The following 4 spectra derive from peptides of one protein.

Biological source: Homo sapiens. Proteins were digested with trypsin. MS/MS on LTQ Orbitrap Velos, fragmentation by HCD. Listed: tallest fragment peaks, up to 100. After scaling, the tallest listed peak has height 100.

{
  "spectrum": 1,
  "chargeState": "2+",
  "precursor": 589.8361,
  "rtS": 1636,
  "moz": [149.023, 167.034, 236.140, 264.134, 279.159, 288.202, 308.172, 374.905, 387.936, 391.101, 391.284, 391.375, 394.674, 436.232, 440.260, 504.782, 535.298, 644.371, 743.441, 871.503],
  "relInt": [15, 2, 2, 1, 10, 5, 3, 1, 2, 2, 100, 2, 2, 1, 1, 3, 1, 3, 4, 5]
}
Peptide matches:
#1 GLHQVLQDLR (near certain, 99%)
Ions assigned:
288.20	y(2) +LR
644.37	y(5) +LQD
743.44	y(6) +V
871.50	y(7) +Q
504.78	y(8)^2 +H
308.17	b(3) +GLH
436.23	b(4) +Q
535.30	b(5) +V

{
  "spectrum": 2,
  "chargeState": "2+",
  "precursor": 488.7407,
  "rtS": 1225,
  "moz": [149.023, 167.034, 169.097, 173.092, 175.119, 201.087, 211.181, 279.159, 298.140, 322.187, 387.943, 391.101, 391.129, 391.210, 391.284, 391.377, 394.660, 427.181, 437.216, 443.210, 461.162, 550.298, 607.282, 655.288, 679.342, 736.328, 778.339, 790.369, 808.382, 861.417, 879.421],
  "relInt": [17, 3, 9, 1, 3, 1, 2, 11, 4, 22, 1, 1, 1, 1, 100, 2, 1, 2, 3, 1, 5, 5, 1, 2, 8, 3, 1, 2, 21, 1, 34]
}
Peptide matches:
#1 PAEELDFR (near certain, 99%)
Ions assigned:
175.12	y(1) +R
322.19	y(2) +F
437.22	y(3) +D
550.30	y(4) +L
679.34	y(5) +E
808.38	y(6) +E
879.42	y(7) +A
169.10	b(2) +PA
298.14	b(3) +E
427.18	b(4) +E
655.29	b(6) +LD
790.37	y(6)-18
861.42	y(7)-18
173.09	internal AE-28
201.09	internal AE

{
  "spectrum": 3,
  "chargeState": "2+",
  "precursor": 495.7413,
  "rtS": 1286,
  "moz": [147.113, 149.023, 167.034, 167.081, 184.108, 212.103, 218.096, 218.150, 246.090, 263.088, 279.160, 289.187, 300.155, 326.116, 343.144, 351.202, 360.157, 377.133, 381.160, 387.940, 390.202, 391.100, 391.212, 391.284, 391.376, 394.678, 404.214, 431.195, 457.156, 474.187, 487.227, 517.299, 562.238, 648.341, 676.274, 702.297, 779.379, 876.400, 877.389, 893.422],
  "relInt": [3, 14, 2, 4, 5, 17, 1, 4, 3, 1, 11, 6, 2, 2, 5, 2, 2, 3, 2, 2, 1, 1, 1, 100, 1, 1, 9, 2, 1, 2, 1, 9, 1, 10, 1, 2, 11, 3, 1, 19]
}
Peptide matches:
#1 PNMMIDAAK (near certain, 99%)
Ions assigned:
147.11	y(1) +K
218.15	y(2) +A
289.19	y(3) +A
404.21	y(4) +D
517.30	y(5) +I
648.34	y(6) +M
779.38	y(7) +M
893.42	y(8) +N
212.10	b(2) +PN
343.14	b(3) +M
474.19	b(4) +M
702.30	b(6) +ID
876.40	y(8)-17
326.12	b(3)-17
457.16	b(4)-17
184.11	a(2)
487.23	prec-17^2
218.10	internal NM-28
246.09	internal NM
263.09	internal MM
300.16	internal IDA
360.16	internal MID
377.13	internal NMM
431.20	internal MIDA

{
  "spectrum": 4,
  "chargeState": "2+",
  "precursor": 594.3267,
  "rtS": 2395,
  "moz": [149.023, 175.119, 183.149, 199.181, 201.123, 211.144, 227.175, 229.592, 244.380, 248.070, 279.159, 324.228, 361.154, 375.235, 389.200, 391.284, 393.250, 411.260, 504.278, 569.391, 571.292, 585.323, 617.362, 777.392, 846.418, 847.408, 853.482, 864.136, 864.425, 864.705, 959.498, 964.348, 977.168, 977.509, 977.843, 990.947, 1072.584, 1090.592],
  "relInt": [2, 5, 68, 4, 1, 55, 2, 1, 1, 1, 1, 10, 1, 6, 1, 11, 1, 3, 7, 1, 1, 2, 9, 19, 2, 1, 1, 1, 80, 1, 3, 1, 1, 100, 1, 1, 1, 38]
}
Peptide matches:
#1 PLLSC[Carbamidomethyl]LESLR (near certain, 99%)
Ions assigned:
175.12	y(1) +R
375.24	y(3) +SL
504.28	y(4) +E
617.36	y(5) +L
777.39	y(6) +C[Carbamidomethyl]
389.20	y(6)^2
864.43	y(7) +S
977.51	y(8) +L
1090.59	y(9) +L
211.14	b(2) +PL
324.23	b(3) +L
411.26	b(4) +S
571.29	b(5) +C[Carbamidomethyl]
846.42	y(7)-18
959.50	y(8)-18
1072.58	y(9)-18
393.25	b(4)-18
183.15	a(2)
585.32	prec-18^2
199.18	internal LL-28
201.12	internal LS
227.18	internal LL
248.07	internal SC[Carbamidomethyl]
361.15	internal LSC[Carbamidomethyl]

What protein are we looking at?
Protein diaphanous homolog 1 (DIAPH1, O60610).

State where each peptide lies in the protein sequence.
PLLSCLESLR (160-169), PNMMIDAAK (253-261), PAEELDFR (324-331), GLHQVLQDLR (342-351).

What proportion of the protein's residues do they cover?
37 of its 1272 residues (3%).